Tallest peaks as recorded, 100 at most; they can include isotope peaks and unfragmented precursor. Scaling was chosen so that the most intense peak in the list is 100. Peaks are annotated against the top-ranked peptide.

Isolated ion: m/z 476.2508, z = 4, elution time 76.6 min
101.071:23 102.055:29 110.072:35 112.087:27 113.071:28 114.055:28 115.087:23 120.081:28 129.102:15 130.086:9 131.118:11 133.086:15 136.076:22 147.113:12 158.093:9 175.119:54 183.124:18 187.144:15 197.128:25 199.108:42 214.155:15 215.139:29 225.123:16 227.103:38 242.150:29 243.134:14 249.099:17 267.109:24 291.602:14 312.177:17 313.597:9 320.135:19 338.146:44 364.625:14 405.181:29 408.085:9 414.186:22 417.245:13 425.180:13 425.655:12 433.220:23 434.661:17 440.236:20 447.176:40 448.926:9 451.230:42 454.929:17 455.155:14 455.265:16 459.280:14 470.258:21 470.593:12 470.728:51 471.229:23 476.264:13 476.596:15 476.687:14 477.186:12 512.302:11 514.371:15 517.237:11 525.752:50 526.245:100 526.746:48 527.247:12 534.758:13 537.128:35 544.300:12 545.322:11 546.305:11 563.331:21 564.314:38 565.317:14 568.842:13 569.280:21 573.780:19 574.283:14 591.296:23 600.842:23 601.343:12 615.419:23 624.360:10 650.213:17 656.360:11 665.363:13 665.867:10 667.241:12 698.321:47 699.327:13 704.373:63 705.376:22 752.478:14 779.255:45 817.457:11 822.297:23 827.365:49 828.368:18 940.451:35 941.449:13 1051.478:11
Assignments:
175.119,y1+ +R
312.177,y2+ +H
440.236,y3+ +Q
569.280,y4+ +E
698.321,y5+ +E
827.365,y6+ +E
414.186,y6++
940.451,y7+ +L
470.728,y7++
534.758,y8++ +Q
591.296,y9++ +L
267.109,b2+ +EH
338.146,b3+ +A
451.230,b4+ +L
564.314,b5+ +L
158.093,y1-NH3+
405.181,y6-H2O++
1051.478,y8-NH3+
525.752,y8-H2O++
526.245,y8-NH3++
249.099,b2-H2O+
320.135,b3-H2O+
433.220,b4-H2O+
546.305,b5-H2O+
704.373,b6-NH3+
817.457,b7-NH3+
102.055,a1+
214.155,int(LQ-CO)
215.139,int(LE-CO)
225.123,int(LE-H2O)
242.150,int(LQ)
243.134,int(LE)
101.071,imm. Q
110.072,imm. H
112.087,imm. R-NH3
471.229,y7++ isotope
526.746,y8-NH3++ isotope
527.247,y8-NH3++ 2nd isotope
565.317,b5+ isotope
699.327,y5+ isotope
705.376,b6-NH3+ isotope
828.368,y6+ isotope
941.449,y7+ isotope
Assignment: EHALLR[Deamidated]LQLEEEQHR, probability 0.95
PTMs: citrullination on R6 | Calculated monoisotopic mass: 1900.9755 Da | Mass error: -0.8 ppm | Precursor neutral mass: 1900.974 Da

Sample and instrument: Sample from Homo sapiens. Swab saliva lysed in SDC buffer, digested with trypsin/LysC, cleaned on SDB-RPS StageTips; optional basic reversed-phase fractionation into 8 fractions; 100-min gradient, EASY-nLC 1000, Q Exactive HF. Recorded for this sample: material: saliva; clinical group: healthy; fraction: 7. Digestion of the proteins employed trypsin. Peptide fragmentation: HCD.